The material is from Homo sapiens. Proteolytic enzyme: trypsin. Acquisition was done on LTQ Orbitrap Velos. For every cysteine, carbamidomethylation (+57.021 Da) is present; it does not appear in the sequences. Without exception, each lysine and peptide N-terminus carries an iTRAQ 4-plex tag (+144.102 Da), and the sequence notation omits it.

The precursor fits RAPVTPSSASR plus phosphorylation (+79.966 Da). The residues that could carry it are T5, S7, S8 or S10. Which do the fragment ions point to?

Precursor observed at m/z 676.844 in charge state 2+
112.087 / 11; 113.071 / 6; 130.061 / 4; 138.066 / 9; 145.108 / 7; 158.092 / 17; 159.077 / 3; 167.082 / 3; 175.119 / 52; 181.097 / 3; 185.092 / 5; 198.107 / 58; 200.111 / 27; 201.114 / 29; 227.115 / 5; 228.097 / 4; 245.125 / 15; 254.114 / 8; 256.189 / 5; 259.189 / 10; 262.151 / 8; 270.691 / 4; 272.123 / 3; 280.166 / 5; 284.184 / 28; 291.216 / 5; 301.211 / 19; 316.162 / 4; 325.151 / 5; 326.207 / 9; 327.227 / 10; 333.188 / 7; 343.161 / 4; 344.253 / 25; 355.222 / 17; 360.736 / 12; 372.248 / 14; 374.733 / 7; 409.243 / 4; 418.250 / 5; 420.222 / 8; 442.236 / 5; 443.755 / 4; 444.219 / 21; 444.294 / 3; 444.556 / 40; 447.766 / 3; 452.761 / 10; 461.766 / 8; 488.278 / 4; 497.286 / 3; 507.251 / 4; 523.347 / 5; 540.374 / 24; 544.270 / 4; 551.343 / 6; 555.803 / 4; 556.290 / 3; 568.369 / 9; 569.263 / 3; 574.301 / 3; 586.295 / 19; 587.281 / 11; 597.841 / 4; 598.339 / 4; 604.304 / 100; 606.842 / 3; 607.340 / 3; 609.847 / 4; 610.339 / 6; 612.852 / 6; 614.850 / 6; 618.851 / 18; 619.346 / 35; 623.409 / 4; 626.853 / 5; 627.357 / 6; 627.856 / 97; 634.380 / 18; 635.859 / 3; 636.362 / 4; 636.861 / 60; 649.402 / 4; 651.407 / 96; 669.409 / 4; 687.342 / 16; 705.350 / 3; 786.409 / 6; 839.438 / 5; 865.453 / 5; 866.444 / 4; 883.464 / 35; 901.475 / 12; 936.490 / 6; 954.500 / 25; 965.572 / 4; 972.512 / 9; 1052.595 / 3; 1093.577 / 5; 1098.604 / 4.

Result: site T5, RAPVT(ph)PSSASR. For y5 at 507.251 and y6 at 604.304, T5 gives a match and placement on S7 gives none. The assignment to T5 agrees with y4 at 420.222, y5 at 507.251 and y6 at 604.304, while the assignment to S8 does not. The evidence from y2 at 262.151, y4 at 420.222 and y6 at 604.304 fits T5 and not S10.

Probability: 99%
Fragment matches:
112.087: R-NH3 immonium
145.108: tag ion
158.092: y1-NH3
159.077: int SA
167.082: int PS-H2O
175.119: y1
185.092: int PS
245.125: y2-NH3
254.114: int PSS-H2O
262.151: y2
272.123: int PSS
301.211: b1
316.162: y3-NH3
326.207: b5-H3PO4++
333.188: y3
343.161: int PSSA
344.253: a2
355.222: b2-NH3
372.248: b2
374.733: b6-H3PO4++
418.250: b7-H3PO4++
420.222: y4
442.236: y9-H3PO4++
461.766: b8-H3PO4++
497.286: b9-H3PO4++
507.251: y5
540.374: a4
551.343: b4-NH3
568.369: b4
586.295: y6-H2O
587.281: y6-NH3
604.304: y6
627.856: p-H3PO4++
651.407: b5-H3PO4
687.342: y7-H3PO4
786.409: y8-H3PO4
883.464: y9-H3PO4
954.500: y10-H3PO4